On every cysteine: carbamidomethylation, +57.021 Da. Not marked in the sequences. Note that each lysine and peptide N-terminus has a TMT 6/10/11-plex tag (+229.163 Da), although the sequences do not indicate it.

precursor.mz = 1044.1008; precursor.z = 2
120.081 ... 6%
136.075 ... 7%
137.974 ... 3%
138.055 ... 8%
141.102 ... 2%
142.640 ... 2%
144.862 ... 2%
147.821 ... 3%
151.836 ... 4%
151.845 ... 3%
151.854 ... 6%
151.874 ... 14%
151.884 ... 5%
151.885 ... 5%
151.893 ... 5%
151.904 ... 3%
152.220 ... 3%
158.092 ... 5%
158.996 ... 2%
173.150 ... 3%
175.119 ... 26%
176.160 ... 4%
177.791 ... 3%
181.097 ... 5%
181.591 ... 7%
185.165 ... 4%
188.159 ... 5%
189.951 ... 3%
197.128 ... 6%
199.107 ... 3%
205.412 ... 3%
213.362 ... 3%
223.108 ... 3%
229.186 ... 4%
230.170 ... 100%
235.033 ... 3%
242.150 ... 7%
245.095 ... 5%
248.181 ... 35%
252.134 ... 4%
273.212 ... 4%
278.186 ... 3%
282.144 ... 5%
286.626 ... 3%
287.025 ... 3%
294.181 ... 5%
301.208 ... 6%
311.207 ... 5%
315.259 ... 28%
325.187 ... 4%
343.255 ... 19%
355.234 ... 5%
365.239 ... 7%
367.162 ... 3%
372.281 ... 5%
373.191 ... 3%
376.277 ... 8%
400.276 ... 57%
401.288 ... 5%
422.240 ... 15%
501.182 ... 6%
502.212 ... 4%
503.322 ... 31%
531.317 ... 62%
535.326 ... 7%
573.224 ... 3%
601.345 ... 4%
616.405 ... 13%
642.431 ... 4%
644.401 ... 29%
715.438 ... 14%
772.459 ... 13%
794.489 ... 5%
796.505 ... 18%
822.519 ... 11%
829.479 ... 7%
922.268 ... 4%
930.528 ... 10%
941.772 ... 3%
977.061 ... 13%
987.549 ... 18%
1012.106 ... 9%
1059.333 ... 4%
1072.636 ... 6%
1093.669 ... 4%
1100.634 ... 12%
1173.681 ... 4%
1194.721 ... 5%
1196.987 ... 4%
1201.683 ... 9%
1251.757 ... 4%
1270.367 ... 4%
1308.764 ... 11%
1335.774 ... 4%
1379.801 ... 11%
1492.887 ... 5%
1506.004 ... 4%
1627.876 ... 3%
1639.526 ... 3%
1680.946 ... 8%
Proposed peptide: LGMIAGGTGITPM(ox)LQLIR (prob. 99%)
PTMs: oxidation on M13
Molecular formula: C89[13C]4H164N23[15N]O25S2
Precursor error: +1.2 ppm
Intensity explained: 61%
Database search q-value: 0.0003
Neutral mass: 2086.187 Da
Interpreted peaks: y1-NH3 = 158.092; y1 = 175.119; intact tag = 230.170; int(IAG) = 242.150; a1 = 315.259; b1 = 343.255; int(LQL) = 355.234; a2 = 372.281; int(GMIA) = 373.191; b2 = 400.276; y3 = 401.288; a3 = 503.322; b3 = 531.317; a4 = 616.405; y5 = 642.431; b4 = 644.401; b5 = 715.438; b6 = 772.459; y7-CH4SO = 822.519; b7 = 829.479; b8 = 930.528; b9 = 987.549; precursor-CH4SO²⁺ = 1012.106; a10 = 1072.636; y10-CH4SO = 1093.669; b10 = 1100.634; a11 = 1173.681; y11-CH4SO = 1194.721; b11 = 1201.683; y13-CH4SO = 1308.764; y14-CH4SO = 1379.801; y15-CH4SO = 1492.887; y17-CH4SO = 1680.946

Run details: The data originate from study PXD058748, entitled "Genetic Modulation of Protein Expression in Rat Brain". Sample source (organism): Rattus norvegicus. Sample details: material: whole brain. Proteolysis was carried out with trypsin. Acquired on Orbitrap Fusion with HCD.